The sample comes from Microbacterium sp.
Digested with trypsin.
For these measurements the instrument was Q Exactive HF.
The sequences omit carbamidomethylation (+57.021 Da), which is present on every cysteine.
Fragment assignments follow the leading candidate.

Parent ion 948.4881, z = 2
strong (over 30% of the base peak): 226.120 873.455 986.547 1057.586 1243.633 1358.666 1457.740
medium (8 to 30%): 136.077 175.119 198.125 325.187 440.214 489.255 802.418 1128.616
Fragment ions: 175.119 y1+; 198.125 internal-PQ-CO; 226.120 internal-PQ; 325.187 internal-PQV; 440.214 internal-PQVD; 489.255 y3+; 802.418 y6+; 873.455 y7+; 986.547 y8+; 1057.586 y9+; 1128.616 y10+; 1243.633 y11+; 1358.666 y12+; 1457.740 y13+
Likeliest peptide: VNPQVDDAALAEALWQR
Certainty: 99%
Modified residues: none | Calculated mass: 1894.9537 Da | Precursor error: +4.2 ppm | Cleavages seen: 10 of 16 | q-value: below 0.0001 | Neutral mass: 1894.962 Da | Residues whose order the peaks leave open: V1-Q4, E12-L14, W15-Q16